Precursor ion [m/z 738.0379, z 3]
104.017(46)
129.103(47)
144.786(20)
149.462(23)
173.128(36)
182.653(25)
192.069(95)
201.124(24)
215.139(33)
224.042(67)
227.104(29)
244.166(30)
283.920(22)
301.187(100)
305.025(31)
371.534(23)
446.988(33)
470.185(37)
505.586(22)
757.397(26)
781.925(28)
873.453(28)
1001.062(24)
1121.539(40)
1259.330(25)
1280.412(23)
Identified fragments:
| m/z | ion |
|---|---|
| 129.103 | y1-H2O |
| 244.166 | y2 |
First choice: KHGMANATYVTGTAEHWLPK (0.55)
Neutral mass: 2211.092 Da

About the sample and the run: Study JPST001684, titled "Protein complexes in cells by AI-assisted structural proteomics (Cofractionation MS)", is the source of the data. In terms of species, the sample is from Bacillus subtilis subsp. subtilis str. 168. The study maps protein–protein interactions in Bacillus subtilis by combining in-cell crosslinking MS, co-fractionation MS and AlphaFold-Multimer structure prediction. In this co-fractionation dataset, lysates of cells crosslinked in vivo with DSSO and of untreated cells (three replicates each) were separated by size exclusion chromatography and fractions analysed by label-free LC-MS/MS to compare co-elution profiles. Conditions of this sample: strain: 168. The digestion used trypsin. MS instrument: Q Exactive.